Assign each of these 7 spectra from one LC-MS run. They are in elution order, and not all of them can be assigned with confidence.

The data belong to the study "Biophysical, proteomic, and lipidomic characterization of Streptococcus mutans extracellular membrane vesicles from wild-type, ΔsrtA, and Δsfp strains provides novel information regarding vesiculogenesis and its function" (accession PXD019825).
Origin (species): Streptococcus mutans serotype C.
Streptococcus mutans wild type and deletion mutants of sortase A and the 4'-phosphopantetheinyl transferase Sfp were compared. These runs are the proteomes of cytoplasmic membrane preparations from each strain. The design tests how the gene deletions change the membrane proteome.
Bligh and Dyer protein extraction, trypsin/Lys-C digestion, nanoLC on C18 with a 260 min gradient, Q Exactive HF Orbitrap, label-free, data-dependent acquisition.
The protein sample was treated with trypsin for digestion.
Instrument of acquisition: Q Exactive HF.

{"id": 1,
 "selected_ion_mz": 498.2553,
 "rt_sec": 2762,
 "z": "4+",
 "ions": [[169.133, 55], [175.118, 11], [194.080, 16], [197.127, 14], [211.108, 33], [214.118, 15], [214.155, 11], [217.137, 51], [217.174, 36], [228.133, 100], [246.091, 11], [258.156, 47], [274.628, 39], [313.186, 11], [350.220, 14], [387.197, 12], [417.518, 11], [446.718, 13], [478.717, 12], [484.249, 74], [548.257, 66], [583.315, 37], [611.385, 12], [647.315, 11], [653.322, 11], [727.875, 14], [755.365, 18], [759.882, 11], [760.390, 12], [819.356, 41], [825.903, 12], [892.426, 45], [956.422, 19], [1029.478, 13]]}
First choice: VQIMGGVVLHHGDVPEM(ox)R
How sure: very likely
PTMs: oxidation on M17; Precursor mass error: -0.2 ppm; Neutral mass: 1988.992 Da
Fragment matches: b2 = 228.13; y4-CH4SO = 484.25; y4 = 548.26; y2-CH4SO = 258.16; y8-CH4SO = 892.43; y7 = 819.36; y4²⁺ = 274.63; y5-CH4SO = 583.32; b2-NH3 = 211.11; y8 = 956.42; y7-CH4SO = 755.37; GGV internal = 214.12; VLH internal = 350.22; y14-CH4SO²⁺ = 727.88; y8-CH4SO²⁺ = 446.72; y9-CH4SO = 1029.48; y3-CH4SO = 387.20; y14²⁺ iso1 = 760.39; y8²⁺ = 478.72; y1 = 175.12; y5 = 647.32; y11²⁺ = 653.32; MGG internal = 246.09; GGVV internal = 313.19; y14²⁺ = 759.88

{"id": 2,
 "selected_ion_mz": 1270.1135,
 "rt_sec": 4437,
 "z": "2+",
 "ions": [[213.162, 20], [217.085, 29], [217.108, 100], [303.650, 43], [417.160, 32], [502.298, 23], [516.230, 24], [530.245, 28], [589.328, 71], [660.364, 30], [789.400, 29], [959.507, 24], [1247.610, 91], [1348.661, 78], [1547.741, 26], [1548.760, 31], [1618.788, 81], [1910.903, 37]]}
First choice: LVSDDVYEAAQTSSNGLEASQVQK
How sure: near certain
PTMs: none; Precursor mass error: +1.5 ppm; Neutral mass: 2538.212 Da
Fragment matches: y12 = 1247.61; y16 = 1618.79; y13 = 1348.66; y5 = 589.33; y18 = 1910.90; VSDD internal = 417.16; y6 = 660.36; y7 = 789.40; b5 = 530.25; y15 = 1547.74; y9 = 959.51; y4 = 502.30; b2 = 213.16

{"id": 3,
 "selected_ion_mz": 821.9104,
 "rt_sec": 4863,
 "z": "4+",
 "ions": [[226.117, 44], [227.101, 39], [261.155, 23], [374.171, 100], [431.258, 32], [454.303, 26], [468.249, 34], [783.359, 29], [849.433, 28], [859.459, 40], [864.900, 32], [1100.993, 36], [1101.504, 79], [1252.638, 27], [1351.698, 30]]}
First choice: ALLGVYPQLEPEFVYGDYPHFHGHKENK
How sure: toss-up
Neutral mass: 3283.612 Da
Fragment matches: PEF internal = 374.17; y18²⁺ iso1 = 1101.50; y18²⁺ = 1100.99; y14²⁺ = 864.90; y13²⁺ = 783.36; y7 = 849.43; b5 = 454.30; y2 = 261.16

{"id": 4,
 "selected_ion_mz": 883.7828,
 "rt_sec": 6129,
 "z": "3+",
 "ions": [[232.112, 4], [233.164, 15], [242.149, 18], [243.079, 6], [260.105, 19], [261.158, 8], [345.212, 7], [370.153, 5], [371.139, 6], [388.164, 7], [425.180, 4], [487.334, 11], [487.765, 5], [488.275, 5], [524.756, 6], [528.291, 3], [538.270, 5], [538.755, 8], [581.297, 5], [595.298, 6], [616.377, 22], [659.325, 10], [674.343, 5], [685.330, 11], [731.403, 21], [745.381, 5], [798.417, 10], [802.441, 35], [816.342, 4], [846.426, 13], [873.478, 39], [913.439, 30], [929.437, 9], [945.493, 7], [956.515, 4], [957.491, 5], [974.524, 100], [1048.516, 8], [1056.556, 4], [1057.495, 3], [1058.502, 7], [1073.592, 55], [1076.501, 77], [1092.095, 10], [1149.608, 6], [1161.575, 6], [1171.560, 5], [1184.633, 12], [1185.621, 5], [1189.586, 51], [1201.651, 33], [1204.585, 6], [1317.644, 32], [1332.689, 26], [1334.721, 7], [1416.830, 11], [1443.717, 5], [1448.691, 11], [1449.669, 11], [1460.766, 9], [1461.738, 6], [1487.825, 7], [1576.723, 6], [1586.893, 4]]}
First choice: FLASHELDYIQMQVTAADEALRK
How sure: near certain
PTMs: none; Precursor mass error: -0.1 ppm; Neutral mass: 2648.327 Da
Fragment matches: y9 = 974.52; b9 = 1076.50; y10 = 1073.59; b10 = 1189.59; y8 = 873.48; y7 = 802.44; y11 = 1201.65; b11 = 1317.64; b8 = 913.44; y12 = 1332.69; y5 = 616.38; y6 = 731.40; QM internal = 260.11; IQ internal = 242.15; a2 = 233.16; y11-NH3 = 1184.63; y4 = 487.33; b12 = 1448.69; b6 = 685.33; b11²⁺ = 659.33; b7 = 798.42; b2 = 261.16; b9²⁺ = 538.76; QMQ internal = 388.16; b10²⁺ = 595.30; y13-NH3 = 1443.72; y9²⁺ = 487.77; y9-NH3 = 957.49; b5-H2O = 538.27; ASHE internal = 425.18; y10-NH3 = 1056.56; y9-H2O = 956.52; QM-CO internal = 232.11; y10-H2O²⁺ = 528.29

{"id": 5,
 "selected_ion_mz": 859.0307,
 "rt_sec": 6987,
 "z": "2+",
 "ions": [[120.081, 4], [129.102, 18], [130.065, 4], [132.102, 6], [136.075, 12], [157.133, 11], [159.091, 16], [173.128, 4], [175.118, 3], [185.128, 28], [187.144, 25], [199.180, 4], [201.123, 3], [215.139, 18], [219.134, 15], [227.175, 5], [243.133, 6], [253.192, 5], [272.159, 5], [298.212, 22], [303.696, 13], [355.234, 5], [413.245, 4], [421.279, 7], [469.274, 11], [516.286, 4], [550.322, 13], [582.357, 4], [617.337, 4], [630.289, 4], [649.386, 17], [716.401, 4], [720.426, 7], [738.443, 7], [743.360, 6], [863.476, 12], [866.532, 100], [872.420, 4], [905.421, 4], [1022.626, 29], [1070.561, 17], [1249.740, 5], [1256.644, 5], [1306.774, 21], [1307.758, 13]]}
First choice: ALIIGGGIGVPPLLEVAK
How sure: very likely
PTMs: none; Precursor mass error: -4.7 ppm; Neutral mass: 1716.047 Da
Fragment matches: y8 = 866.53; y10 = 1022.63; b2 = 185.13; b3 = 298.21; y14 = 1306.77; y1-H2O = 129.10; LE-CO internal = 215.14; PPLLE internal = 550.32; a2 = 157.13; PPLL internal = 421.28; LE internal = 243.13; LI internal = 227.18; y13 = 1249.74; b7 = 582.36; LI-CO internal = 199.18; y2-NH3 = 201.12

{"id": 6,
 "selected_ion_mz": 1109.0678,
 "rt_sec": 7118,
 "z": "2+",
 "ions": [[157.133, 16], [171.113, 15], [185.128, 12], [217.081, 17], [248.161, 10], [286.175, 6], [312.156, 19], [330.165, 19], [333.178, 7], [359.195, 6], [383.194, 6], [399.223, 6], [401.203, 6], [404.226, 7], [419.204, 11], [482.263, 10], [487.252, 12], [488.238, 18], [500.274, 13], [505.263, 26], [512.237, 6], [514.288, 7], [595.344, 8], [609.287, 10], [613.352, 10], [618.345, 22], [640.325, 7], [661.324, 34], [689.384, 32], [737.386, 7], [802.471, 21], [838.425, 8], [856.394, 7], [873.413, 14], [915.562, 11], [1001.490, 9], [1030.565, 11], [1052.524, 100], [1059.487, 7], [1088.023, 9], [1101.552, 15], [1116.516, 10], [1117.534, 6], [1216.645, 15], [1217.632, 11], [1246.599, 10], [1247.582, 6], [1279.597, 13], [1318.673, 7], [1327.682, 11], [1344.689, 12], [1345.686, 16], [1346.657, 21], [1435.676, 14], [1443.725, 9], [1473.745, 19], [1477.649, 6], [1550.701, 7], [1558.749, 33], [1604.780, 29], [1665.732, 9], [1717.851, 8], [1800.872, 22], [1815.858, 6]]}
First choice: AVLDTLMEQDADILAIQETK
How sure: near certain
PTMs: none; Precursor mass error: -1.6 ppm; Neutral mass: 2216.121 Da
Fragment matches: y6 = 689.38; y14 = 1604.78; y4 = 505.26; y16-H2O = 1800.87; y5 = 618.35; y7 = 802.47; y13 = 1473.75; LDT-H2O internal = 312.16; LDT internal = 330.17; y4-NH3 = 488.24; DT internal = 217.08; LA-CO internal = 157.13; y12 iso1 = 1345.69; y11 = 1216.65; b2 = 171.11; b5 = 500.27; y12 = 1344.69; y4-H2O = 487.25; LA internal = 185.13; y12-NH3 = 1327.68; y9 = 1030.57; y8 = 915.56; y2 = 248.16; b10 = 1116.52; b5-H2O = 482.26; b6 = 613.35; b9 = 1001.49; y15 = 1717.85; b6-H2O = 595.34; y13²⁺ = 737.39; b4 = 399.22; y3-H2O = 359.20
Probable co-eluting peptide: DFRPLLMTWWPDQETQR, charge 2, m/z 1110.05; its peaks: y3 = 404.23; b3 = 419.20; y5 = 661.32; y8 = 1059.49; b11 = 1443.73; y11 = 1477.65; b12 = 1558.75; b14 = 1815.86

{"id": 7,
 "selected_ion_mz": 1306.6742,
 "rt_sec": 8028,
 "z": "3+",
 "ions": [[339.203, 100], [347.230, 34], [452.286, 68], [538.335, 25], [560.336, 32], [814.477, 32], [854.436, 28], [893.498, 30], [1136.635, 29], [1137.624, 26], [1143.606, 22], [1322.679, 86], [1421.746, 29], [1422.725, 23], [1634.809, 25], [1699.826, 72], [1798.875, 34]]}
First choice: KAPQILYAGNSISSNYLADLVDYVADKDFSVNVISK
How sure: very likely
PTMs: none; Precursor mass error: -2.3 ppm; Neutral mass: 3917.001 Da
Fragment matches: y12 = 1322.68; y15 = 1699.83; PQIL internal = 452.29; y16 = 1798.88; y3 = 347.23; y5 = 560.34; b7 = 814.48; y8 = 893.50; y13 = 1421.75; y10 = 1136.64; b16²⁺ = 854.44; b5 = 538.34; y26-H2O²⁺ = 1422.73; b11 = 1143.61